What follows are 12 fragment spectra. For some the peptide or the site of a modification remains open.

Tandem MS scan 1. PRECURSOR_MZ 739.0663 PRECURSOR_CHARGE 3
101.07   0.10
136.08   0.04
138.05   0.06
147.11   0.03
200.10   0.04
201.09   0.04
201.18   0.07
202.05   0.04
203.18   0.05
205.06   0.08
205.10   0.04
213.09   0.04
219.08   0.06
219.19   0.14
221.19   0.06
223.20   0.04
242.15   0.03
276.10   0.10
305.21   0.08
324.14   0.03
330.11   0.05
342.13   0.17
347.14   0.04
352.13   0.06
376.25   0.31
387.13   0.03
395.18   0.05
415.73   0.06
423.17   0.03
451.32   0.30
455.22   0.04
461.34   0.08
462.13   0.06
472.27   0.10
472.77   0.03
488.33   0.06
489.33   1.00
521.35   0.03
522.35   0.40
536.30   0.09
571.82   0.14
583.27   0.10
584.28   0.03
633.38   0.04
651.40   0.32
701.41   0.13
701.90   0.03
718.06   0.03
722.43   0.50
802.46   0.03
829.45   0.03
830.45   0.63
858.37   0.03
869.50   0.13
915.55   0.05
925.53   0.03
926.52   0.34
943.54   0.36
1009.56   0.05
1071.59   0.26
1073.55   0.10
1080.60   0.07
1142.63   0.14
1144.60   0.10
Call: [iTRAQ8plex]-AIPDEIQAM[Oxidation]GFAEAK[iTRAQ8plex] - 99%
Chemical formula: C84[13C]14H159N23[15N]2O30S
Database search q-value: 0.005
Peak assignments:
| m/z | ion |
|---|---|
| 101.07 | immonium Q |
| 200.10 | internal QA |
| 201.09 | internal AE |
| 205.06 | internal M[Oxidation]G |
| 205.10 | internal GF |
| 213.09 | internal PD |
| 219.08 | internal AM[Oxidation] |
| 242.15 | internal IQ |
| 276.10 | internal AM[Oxidation]G |
| 305.21 | tag ion |
| 342.13 | internal PDE |
| 352.13 | internal M[Oxidation]GF |
| 376.25 | b1 |
| 423.17 | internal AM[Oxidation]GF |
| 451.32 | y1 |
| 461.34 | a2 |
| 489.33 | b2 |
| 522.35 | y2 |
| 583.27 | internal PDEIQ |
| 633.38 | y3-H2O |
| 651.40 | y3 |
| 701.41 | b4 |
| 722.43 | y4 |
| 802.46 | a5 |
| 830.45 | b5 |
| 869.50 | y5 |
| 915.55 | a6 |
| 925.53 | b6-H2O |
| 926.52 | y6 |
| 943.54 | b6 |
| 1009.56 | y7-CH4SO |
| 1071.59 | b7 |
| 1073.55 | y7 |
| 1080.60 | y8-CH4SO |
| 1142.63 | b8 |
| 1144.60 | y8 |

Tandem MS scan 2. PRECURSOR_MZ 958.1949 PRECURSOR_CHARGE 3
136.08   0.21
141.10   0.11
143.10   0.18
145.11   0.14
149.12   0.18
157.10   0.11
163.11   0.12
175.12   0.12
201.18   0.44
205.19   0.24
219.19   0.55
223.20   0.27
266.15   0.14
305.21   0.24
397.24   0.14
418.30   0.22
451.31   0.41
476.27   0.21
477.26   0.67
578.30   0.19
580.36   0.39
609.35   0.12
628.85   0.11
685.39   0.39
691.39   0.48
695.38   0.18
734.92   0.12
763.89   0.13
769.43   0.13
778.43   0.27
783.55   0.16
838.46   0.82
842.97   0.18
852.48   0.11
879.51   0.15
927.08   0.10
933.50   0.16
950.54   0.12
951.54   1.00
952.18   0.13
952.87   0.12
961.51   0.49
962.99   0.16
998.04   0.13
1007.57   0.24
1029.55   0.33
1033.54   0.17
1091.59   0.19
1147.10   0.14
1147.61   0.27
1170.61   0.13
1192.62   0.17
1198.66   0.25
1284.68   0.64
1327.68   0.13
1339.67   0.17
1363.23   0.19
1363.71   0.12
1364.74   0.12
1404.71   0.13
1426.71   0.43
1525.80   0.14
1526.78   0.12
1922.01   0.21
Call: no reliable match

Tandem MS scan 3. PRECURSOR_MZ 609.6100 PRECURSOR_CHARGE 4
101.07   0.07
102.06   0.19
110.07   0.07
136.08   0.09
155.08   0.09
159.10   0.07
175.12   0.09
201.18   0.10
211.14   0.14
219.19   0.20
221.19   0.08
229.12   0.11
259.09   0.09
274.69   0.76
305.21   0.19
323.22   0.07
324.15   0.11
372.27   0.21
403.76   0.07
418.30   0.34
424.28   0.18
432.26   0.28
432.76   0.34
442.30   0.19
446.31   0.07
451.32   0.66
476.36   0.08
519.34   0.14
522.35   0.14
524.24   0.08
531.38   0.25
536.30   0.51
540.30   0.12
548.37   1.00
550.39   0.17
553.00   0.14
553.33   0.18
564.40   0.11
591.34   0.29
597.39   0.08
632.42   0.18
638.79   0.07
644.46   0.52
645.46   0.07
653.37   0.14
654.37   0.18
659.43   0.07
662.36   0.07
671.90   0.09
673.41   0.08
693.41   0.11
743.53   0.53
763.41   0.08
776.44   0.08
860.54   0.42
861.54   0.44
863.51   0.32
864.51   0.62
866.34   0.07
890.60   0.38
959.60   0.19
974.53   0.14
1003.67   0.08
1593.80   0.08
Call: [iTRAQ8plex]-LLIVFIDTSGPPEAEPK[iTRAQ8plex] via the M+1 peak - 99%
Chemical formula: C99[13C]14H184N24[15N]2O32
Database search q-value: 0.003
Peak assignments:
| m/z | ion |
|---|---|
| 102.06 | immonium E |
| 274.69 | y2^2 |
| 305.21 | tag ion |
| 324.15 | internal PPE |
| 418.30 | b1 |
| 451.32 | y1 |
| 531.38 | b2 |
| 536.30 | y7^2 |
| 548.37 | y2 |
| 644.46 | b3 |
| 743.53 | b4 |
| 890.60 | b5 |
| 974.53 | y6 |
| 1003.67 | b6 |

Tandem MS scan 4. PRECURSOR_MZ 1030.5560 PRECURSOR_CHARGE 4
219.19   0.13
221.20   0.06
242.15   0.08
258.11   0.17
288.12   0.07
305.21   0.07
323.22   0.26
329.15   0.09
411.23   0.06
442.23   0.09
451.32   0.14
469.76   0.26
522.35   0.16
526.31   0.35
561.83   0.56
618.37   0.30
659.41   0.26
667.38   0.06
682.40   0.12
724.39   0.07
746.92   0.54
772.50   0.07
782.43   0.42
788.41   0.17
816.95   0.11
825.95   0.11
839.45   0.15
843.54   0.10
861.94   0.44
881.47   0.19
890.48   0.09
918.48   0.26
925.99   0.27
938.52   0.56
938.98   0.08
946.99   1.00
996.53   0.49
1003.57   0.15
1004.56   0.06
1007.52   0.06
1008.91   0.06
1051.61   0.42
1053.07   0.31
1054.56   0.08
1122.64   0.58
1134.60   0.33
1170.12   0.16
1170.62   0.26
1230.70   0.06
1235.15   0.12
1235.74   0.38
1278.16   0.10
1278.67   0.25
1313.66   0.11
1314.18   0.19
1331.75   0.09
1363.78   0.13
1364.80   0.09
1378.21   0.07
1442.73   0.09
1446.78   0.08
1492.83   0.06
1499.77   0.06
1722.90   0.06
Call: [iTRAQ8plex]-FQSTAVLALQEASEAYLVGLFEDTNLC[Carbamidomethyl]AIHAK[iTRAQ8plex] via the M+1 peak - 99%
Chemical formula: C171[13C]14H293N45[15N]2O56S
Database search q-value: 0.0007
Peak assignments:
| m/z | ion |
|---|---|
| 242.15 | internal LQ |
| 258.11 | internal QE |
| 288.12 | internal EAS |
| 305.21 | tag ion |
| 329.15 | internal QEA |
| 442.23 | internal ALQE |
| 451.32 | y1 |
| 522.35 | y2 |
| 659.41 | y3 |
| 667.38 | b3 |
| 772.50 | y4 |
| 788.41 | y11^2 |
| 839.45 | b5 |
| 843.54 | y5 |
| 861.94 | y12^2 |
| 918.48 | y13^2 |
| 938.52 | b6 |
| 946.99 | y14^2 |
| 996.53 | y15^2 |
| 1003.57 | y6 |
| 1051.61 | b7 |
| 1053.07 | y16^2 |
| 1122.64 | b8 |
| 1134.60 | y17^2 |
| 1170.12 | y18^2 |
| 1170.62 | y18^2 isotope |
| 1230.70 | y8 |
| 1235.74 | b9 |
| 1278.16 | y20^2 |
| 1278.67 | y20^2 isotope |
| 1313.66 | y21^2 |
| 1314.18 | y21^2 isotope |
| 1331.75 | y9 |
| 1363.78 | b10 |
| 1378.21 | y22^2 |
| 1446.78 | y10 |
| 1492.83 | b11 |
| 1722.90 | y12 |

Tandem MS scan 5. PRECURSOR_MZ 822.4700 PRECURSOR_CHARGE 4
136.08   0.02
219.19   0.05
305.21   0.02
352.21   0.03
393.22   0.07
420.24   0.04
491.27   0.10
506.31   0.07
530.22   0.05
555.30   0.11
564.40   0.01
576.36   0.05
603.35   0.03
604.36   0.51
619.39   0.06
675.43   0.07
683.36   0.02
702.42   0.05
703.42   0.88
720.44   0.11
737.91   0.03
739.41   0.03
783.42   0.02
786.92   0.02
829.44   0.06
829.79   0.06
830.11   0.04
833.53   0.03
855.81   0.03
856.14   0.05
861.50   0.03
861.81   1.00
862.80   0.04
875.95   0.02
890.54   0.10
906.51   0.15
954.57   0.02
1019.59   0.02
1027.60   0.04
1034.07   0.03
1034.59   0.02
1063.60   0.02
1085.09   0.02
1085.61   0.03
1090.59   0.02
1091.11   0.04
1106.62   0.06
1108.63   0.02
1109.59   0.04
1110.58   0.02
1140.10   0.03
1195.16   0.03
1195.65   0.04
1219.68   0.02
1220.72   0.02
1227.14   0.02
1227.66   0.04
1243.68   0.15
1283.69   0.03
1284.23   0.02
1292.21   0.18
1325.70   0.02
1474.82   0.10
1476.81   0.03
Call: [iTRAQ8plex]-DALVPPGYDFK[iTRAQ8plex]PSALSEGLTLLFAR via the M+1 peak - 99%
Chemical formula: C139[13C]14H241N35[15N]2O42
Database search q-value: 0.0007
Peak assignments:
| m/z | ion |
|---|---|
| 136.08 | immonium Y |
| 352.21 | y6-NH3^2 |
| 393.22 | y3 |
| 420.24 | b1 |
| 491.27 | b2 |
| 506.31 | y4 |
| 530.22 | internal PPGYD |
| 576.36 | a3 |
| 604.36 | b3 |
| 619.39 | y5 |
| 675.43 | a4 |
| 702.42 | y6-H2O |
| 703.42 | b4 |
| 720.44 | y6 |
| 737.91 | y14^2 |
| 833.53 | y7 |
| 861.81 | y21^3 |
| 890.54 | y8 |
| 906.51 | b11^2 |
| 1019.59 | y9 |
| 1027.60 | y16^2 |
| 1034.07 | b14^2 |
| 1106.62 | y10 |
| 1195.16 | y19^2 |
| 1243.68 | y20^2 |
| 1283.69 | b19^2 |
| 1292.21 | y21^2 |
| 1325.70 | b20-NH3^2 |
| 1474.82 | y14 |

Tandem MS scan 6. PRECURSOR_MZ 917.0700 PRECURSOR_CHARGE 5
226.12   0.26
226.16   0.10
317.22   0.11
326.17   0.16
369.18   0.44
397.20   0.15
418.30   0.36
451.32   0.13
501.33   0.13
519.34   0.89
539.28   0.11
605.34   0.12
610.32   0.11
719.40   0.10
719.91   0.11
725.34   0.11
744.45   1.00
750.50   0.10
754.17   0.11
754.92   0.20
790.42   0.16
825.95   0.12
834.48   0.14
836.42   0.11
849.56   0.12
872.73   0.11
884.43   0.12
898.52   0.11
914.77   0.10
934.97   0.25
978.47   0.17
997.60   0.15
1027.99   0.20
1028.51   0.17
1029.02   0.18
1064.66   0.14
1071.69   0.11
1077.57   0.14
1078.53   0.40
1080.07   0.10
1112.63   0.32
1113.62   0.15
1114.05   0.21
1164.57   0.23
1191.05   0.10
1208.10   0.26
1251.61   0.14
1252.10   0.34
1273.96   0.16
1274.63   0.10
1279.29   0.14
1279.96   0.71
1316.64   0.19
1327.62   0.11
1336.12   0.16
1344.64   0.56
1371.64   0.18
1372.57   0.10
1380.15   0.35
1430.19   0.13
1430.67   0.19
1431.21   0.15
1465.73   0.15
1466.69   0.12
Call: [iTRAQ8plex]-ITPQPGVDPVEAAAAVAGESSTATWTVVWTDLLTAC[Carbamidomethyl]DRYR via the M+2 peak - 90%
Chemical formula: C195[13C]7H316N53[15N]O65S
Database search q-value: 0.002
Peak assignments:
| m/z | ion |
|---|---|
| 226.12 | internal PQ |
| 326.17 | internal PVE |
| 369.18 | internal PGVD |
| 397.20 | internal PVEA |
| 418.30 | b1 |
| 501.33 | b2-H2O |
| 519.34 | b2 |
| 744.45 | b4 |
| 884.43 | y14^2 |
| 898.52 | b6 |
| 934.97 | y15^2 |
| 997.60 | b7 |
| 1027.99 | y16^2 |
| 1078.53 | y17^2 |
| 1112.63 | b8 |
| 1114.05 | y18^2 |
| 1164.57 | y19^2 |
| 1208.10 | y20^2 |
| 1251.61 | y21^2 |
| 1252.10 | y21^2 isotope |
| 1279.29 | y36^3 |
| 1336.12 | y23-NH3^2 |
| 1344.64 | y23^2 |
| 1371.64 | y24-NH3^2 |
| 1380.15 | y24^2 |

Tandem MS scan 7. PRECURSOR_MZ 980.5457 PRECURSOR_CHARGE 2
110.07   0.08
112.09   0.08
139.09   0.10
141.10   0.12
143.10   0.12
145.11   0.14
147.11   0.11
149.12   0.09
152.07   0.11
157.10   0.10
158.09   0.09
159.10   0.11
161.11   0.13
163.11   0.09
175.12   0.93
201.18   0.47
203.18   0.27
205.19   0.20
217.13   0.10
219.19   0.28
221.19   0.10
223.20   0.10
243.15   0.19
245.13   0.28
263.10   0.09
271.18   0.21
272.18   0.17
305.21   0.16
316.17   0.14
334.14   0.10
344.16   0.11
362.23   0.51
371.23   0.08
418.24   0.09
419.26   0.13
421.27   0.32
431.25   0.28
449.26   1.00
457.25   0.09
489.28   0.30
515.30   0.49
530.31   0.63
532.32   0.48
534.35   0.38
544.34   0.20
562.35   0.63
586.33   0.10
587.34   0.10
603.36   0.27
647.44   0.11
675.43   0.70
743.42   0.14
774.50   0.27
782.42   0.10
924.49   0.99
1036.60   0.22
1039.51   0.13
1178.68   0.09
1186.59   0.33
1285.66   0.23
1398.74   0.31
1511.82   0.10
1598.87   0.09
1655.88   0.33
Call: no peptide assigned

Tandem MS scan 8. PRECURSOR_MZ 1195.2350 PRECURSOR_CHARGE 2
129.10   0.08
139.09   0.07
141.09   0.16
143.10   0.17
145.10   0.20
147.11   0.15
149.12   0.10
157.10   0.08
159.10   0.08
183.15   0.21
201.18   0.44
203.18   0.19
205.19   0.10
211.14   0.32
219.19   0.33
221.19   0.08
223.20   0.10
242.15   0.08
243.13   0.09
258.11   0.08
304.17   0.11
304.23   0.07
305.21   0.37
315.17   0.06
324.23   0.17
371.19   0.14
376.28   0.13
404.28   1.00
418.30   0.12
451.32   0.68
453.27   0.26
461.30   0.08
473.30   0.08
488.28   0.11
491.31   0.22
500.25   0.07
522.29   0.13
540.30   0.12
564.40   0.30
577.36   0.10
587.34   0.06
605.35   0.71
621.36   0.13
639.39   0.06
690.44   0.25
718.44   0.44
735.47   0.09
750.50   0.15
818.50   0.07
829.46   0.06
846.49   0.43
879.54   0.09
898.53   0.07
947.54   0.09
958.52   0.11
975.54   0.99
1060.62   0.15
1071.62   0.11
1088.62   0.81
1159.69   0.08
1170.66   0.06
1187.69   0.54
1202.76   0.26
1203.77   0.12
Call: [iTRAQ8plex]-VSNLQQ[Deamidated]LVPLLESVIK[iTRAQ8plex] - 98%
Chemical formula: C95[13C]14H189N25[15N]2O31
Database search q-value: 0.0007
Peak assignments:
| m/z | ion |
|---|---|
| 183.15 | internal PL-CO |
| 211.14 | internal PL |
| 242.15 | internal LQ |
| 243.13 | internal Q[Deamidated]L |
| 258.11 | internal QQ[Deamidated] |
| 305.21 | tag ion |
| 315.17 | internal SNL |
| 324.23 | internal PLL |
| 371.19 | internal LQQ[Deamidated] |
| 376.28 | a1 |
| 404.28 | b1 |
| 451.32 | y1 |
| 473.30 | b2-H2O |
| 491.31 | b2 |
| 540.30 | internal PLLES |
| 564.40 | y2 |
| 577.36 | a3 |
| 587.34 | b3-H2O |
| 605.35 | b3 |
| 690.44 | a4 |
| 718.44 | b4 |
| 750.50 | y4 |
| 818.50 | a5 |
| 846.49 | b5 |
| 879.54 | y5 |
| 947.54 | a6 |
| 958.52 | b6-NH3 |
| 975.54 | b6 |
| 1060.62 | a7 |
| 1088.62 | b7 |
| 1159.69 | a8 |
| 1170.66 | b8-NH3 |
| 1187.69 | b8 |
| 1202.76 | y8 |

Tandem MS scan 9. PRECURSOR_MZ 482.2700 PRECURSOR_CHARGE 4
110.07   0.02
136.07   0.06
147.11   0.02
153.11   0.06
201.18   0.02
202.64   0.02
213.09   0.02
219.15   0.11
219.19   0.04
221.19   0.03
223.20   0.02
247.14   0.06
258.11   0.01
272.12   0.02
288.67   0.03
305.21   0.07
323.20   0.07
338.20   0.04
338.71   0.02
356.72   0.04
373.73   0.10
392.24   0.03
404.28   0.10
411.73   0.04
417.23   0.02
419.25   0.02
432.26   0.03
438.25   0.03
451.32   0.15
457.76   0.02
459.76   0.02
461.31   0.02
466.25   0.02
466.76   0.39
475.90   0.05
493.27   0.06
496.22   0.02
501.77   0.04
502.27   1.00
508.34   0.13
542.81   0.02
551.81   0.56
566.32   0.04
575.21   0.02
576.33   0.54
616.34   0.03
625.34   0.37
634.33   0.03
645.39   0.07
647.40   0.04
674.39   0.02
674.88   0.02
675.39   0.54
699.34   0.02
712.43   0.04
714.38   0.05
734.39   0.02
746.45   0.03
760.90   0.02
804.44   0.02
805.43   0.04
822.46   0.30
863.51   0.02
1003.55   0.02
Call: [iTRAQ8plex]-VGDVFVAGETHGK[iTRAQ8plex] via the M+2 peak - 99%
Chemical formula: C72[13C]14H138N22[15N]2O25
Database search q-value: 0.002
Peak assignments:
| m/z | ion |
|---|---|
| 110.07 | immonium H |
| 219.15 | internal VF-CO |
| 247.14 | internal VF |
| 258.11 | internal AGE |
| 272.12 | internal GDV |
| 323.20 | y3^2 |
| 373.73 | y4^2 |
| 404.28 | b1 |
| 417.23 | y9^3 |
| 438.25 | y5^2 |
| 451.32 | y1 |
| 457.76 | y6-H2O^2 |
| 466.76 | y6^2 |
| 493.27 | y7-H2O^2 |
| 502.27 | y7^2 |
| 508.34 | y2 |
| 542.81 | y8-H2O^2 |
| 551.81 | y8^2 |
| 576.33 | b3 |
| 616.34 | y9-H2O^2 |
| 625.34 | y9^2 |
| 645.39 | y3 |
| 647.40 | a4 |
| 674.88 | y10^2 |
| 675.39 | b4 |
| 746.45 | y4 |
| 760.90 | y12^2 |
| 804.44 | b5-H2O |
| 822.46 | b5 |
| 1003.55 | y7 |

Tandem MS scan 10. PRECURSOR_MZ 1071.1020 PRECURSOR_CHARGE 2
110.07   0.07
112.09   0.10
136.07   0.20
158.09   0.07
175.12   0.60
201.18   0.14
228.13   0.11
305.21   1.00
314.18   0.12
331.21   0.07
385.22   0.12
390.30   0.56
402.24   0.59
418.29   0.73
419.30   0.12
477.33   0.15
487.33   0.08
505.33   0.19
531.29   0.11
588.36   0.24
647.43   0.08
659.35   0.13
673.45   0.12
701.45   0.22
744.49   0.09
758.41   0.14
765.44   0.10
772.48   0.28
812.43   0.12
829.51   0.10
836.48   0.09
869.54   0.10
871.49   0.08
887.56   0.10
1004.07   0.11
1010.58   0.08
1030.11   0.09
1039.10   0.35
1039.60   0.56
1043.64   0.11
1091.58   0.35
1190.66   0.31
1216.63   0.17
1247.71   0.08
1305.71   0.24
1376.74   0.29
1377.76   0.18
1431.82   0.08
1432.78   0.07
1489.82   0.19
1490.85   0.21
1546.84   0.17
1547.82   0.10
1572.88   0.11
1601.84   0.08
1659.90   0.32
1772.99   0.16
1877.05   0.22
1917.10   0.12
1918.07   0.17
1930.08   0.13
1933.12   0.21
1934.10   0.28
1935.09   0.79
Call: [iTRAQ8plex]-ISM[Oxidation]LAVVGYLIQEAGVR via the M+2 peak - 85%; alternatively [iTRAQ8plex]-ISM[Oxidation]LAVVGYLIQ[Deamidated]EAGVR via the M+1 peak - 10%
The extra dalton could be deamidation or an isotope peak.
Chemical formula: C89[13C]7H163N24[15N]O27S
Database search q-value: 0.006
Peak assignments (top candidate):
| m/z | ion |
|---|---|
| 112.09 | immonium R-NH3 |
| 136.07 | immonium Y |
| 158.09 | y1-NH3 |
| 175.12 | y1 |
| 228.13 | internal AGV |
| 314.18 | y3-NH3 |
| 331.21 | y3 |
| 385.22 | y4-NH3 |
| 390.30 | a1 |
| 402.24 | y4 |
| 418.29 | b1 |
| 477.33 | a2 |
| 487.33 | b2-H2O |
| 505.33 | b2 |
| 531.29 | y5 |
| 588.36 | b3-CH4SO |
| 659.35 | y6 |
| 701.45 | b4-CH4SO |
| 765.44 | b4 |
| 772.48 | b5-CH4SO |
| 836.48 | b5 |

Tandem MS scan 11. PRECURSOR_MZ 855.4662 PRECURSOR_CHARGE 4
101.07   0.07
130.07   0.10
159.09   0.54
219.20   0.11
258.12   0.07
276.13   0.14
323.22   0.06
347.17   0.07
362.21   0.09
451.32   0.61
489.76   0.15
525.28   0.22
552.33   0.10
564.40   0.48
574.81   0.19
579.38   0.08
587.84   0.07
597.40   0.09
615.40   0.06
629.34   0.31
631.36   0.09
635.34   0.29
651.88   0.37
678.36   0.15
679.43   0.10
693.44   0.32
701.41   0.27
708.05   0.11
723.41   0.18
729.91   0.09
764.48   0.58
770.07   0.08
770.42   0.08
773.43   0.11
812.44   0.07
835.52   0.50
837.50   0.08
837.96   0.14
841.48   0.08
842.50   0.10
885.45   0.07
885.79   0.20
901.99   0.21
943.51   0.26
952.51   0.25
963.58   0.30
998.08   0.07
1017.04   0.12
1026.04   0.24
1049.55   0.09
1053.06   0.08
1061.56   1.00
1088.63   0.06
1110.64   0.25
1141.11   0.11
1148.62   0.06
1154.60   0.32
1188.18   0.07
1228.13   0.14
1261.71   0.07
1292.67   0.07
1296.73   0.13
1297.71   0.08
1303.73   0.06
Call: [iTRAQ8plex]-RFDPLGLAQVGSEQTFAWFQAAELK[iTRAQ8plex] via the M+1 peak - 99%
Chemical formula: C144[13C]14H241N39[15N]2O43
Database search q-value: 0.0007
Peak assignments:
| m/z | ion |
|---|---|
| 101.07 | immonium Q |
| 159.09 | immonium W |
| 258.12 | internal AW |
| 276.13 | internal FQ |
| 347.17 | internal FQA |
| 362.21 | b3^2 |
| 451.32 | y1 |
| 552.33 | b7^2 |
| 564.40 | y2 |
| 587.84 | b8^2 |
| 651.88 | b9^2 |
| 693.44 | y3 |
| 701.41 | b10^2 |
| 723.41 | b3 |
| 729.91 | b11^2 |
| 764.48 | y4 |
| 773.43 | b12^2 |
| 835.52 | y5 |
| 837.96 | b13^2 |
| 901.99 | b14^2 |
| 943.51 | b15-H2O^2 |
| 952.51 | b15^2 |
| 963.58 | y6 |
| 1017.04 | b16-H2O^2 |
| 1026.04 | b16^2 |
| 1049.55 | y16-H2O^2 |
| 1053.06 | b17-NH3^2 |
| 1061.56 | b17^2 |
| 1110.64 | y7 |
| 1154.60 | b18^2 |
| 1228.13 | b19^2 |
| 1296.73 | y8 |

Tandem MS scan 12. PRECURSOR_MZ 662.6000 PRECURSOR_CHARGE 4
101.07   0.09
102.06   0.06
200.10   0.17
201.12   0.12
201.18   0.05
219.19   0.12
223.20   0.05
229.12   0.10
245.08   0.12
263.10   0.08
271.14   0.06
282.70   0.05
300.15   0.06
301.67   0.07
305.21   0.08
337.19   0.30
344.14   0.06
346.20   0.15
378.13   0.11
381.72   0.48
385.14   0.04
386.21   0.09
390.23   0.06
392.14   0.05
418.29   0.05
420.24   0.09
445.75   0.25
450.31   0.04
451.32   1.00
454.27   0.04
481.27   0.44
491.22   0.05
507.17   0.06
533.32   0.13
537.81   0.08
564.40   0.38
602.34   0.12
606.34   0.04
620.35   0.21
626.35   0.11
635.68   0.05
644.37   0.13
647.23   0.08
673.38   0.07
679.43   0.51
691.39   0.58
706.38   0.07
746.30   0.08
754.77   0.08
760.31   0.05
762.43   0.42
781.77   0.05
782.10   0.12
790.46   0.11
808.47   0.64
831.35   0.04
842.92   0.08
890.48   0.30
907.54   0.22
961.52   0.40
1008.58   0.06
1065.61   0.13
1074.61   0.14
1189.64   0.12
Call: [iTRAQ8plex]-DLSAAQAIDFDEGTVEDLK[iTRAQ8plex] via the M+2 peak - 99%
Chemical formula: C101[13C]14H185N27[15N]2O41
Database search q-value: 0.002
Peak assignments:
| m/z | ion |
|---|---|
| 101.07 | immonium Q |
| 102.06 | immonium E |
| 200.10 | internal AQ |
| 201.12 | internal LS |
| 229.12 | internal ID |
| 245.08 | internal DE |
| 263.10 | internal DF |
| 271.14 | internal AAQ |
| 282.70 | y2^2 |
| 300.15 | internal AID |
| 305.21 | tag ion |
| 344.14 | internal VED |
| 378.13 | internal DFD |
| 392.14 | internal FDE |
| 420.24 | b1 |
| 451.32 | y1 |
| 454.27 | y5^2 |
| 507.17 | internal DFDE |
| 533.32 | b2 |
| 564.40 | y2 |
| 602.34 | b3-H2O |
| 620.35 | b3 |
| 673.38 | b4-H2O |
| 679.43 | y3 |
| 691.39 | b4 |
| 762.43 | b5 |
| 790.46 | y4-H2O |
| 808.47 | y4 |
| 842.92 | y12^2 |
| 890.48 | b6 |
| 907.54 | y5 |
| 961.52 | b7 |
| 1008.58 | y6 |
| 1065.61 | y7 |
| 1074.61 | b8 |
| 1189.64 | b9 |

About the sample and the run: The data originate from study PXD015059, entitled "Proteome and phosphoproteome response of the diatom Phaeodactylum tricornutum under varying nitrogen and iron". The sample analysed here came from Phaeodactylum tricornutum. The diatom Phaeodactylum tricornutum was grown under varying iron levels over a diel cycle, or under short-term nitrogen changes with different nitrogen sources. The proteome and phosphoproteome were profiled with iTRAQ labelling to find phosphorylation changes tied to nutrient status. The digesting enzyme was trypsin. The mass spectrometer used for acquisition was LTQ Orbitrap Velos.